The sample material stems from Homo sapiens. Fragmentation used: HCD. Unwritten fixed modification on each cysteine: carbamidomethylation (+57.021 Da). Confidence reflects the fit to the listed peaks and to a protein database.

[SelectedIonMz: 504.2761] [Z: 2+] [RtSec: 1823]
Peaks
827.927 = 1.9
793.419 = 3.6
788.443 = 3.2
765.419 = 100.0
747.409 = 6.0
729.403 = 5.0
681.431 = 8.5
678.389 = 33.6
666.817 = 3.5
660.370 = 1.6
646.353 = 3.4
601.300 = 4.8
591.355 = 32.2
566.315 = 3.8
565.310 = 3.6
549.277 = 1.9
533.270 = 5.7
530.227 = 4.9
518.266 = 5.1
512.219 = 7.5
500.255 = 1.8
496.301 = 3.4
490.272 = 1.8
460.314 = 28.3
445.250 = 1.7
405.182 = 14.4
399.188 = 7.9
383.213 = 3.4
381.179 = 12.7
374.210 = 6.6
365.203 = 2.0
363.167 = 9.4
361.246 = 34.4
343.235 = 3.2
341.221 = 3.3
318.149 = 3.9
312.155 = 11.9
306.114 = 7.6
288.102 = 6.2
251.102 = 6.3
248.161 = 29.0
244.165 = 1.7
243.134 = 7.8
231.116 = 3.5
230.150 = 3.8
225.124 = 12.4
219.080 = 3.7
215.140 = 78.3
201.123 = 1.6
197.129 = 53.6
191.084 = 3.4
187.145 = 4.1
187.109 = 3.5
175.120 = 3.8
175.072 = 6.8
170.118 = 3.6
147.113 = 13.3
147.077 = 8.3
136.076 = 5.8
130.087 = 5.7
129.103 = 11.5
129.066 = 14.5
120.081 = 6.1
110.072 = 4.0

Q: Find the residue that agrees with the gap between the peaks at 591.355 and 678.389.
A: The match is serine (S): gap 87.034, residue mass 87.032.

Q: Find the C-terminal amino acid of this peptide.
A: Lysine, K.

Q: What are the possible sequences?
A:
1) EISSMVLTK (99%)

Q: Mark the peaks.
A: 147.113 (y1+ +K) | 248.161 (y2+ +T) | 361.246 (y3+ +L) | 460.314 (y4+ +V) | 591.355 (y5+ +M) | 678.389 (y6+ +S) | 765.419 (y7+ +S) | 383.213 (y7++) | 243.134 (b2+ +EI) | 129.103 (y1-H2O+) | 130.087 (y1-NH3+) | 230.150 (y2-H2O+) | 343.235 (y3-H2O+) | 747.409 (y7-H2O+) | 374.210 (y7-H2O++) | 225.124 (b2-H2O+) | 312.155 (b3-H2O+) | 399.188 (b4-H2O+) | 530.227 (b5-H2O+) | 215.140 (a2+) | 147.077 (SS-CO internal) | 175.072 (SS internal) | 191.084 (SM-CO internal) | 201.123 (IS internal) | 219.080 (SM internal) | 231.116 (MV internal) | 288.102 (SSM-H2O internal) | 306.114 (SSM internal) | 318.149 (SMV internal) | 405.182 (SSMV internal) | 445.250 (MVLT internal)

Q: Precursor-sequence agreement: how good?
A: Computed m/z 504.2757, giving +0.8 ppm error.

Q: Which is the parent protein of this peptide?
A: Heat shock-related 70 kDa protein 2 (HSPA2, P54652), residues 119 to 127; it is shared, with other genes numbering 3.

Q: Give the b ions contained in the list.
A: b2.

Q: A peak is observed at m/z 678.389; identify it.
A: Peak at m/z 678.389, assigned y6+: the last 6 residues (SMVLTK), charge 1+.